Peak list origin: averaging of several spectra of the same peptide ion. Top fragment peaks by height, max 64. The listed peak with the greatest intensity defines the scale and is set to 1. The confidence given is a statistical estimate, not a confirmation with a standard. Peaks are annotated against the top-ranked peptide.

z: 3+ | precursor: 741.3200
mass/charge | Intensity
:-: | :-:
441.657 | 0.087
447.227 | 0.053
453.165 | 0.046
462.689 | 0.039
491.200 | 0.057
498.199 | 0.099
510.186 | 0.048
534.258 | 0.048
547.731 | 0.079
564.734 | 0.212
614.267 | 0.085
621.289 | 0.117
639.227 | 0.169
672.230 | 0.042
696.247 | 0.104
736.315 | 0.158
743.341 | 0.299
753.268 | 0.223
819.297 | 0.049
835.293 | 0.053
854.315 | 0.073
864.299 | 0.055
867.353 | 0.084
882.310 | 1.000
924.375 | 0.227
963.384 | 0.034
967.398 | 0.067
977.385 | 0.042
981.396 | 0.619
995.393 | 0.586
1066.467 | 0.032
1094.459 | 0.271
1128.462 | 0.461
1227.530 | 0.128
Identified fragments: y3 +HYK 447.23 | y4 +S 534.26 | y5 +S 621.29 | y6 +D 736.32 | y7 +M 867.35 | y8 +G 924.38 | y8++ 462.69 | y9 +G 981.40 | y9++ 491.20 | y10 +F 1128.46 | y10++ 564.73 | y11 +V 1227.53 | y11++ 614.27 | b4 453.17 | b5 +G 510.19 | b6 +E 639.23 | b7 +G 696.25 | b8 +G 753.27 | b9 +E 882.31 | b9++ 441.66 | b10 +I 995.39 | b10++ 498.20 | b11 +V 1094.46 | b11++ 547.73 | y9-H2O 963.38 | b9-H2O 864.30 | b10-H2O 977.39 | a9 854.32 | a10 967.40 | a11 1066.47
What it could be:
- HADEGEGGEIVFGGMDSSHYK	very strong
Modified residues: none | Elemental formula: C94H136N26O35S | Monoisotopic mass: 2220.9382 Da | Residues whose order the peaks leave open: H1-E4, H19-K21

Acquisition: Organism of origin: Zea mays. The fragments were produced by CID.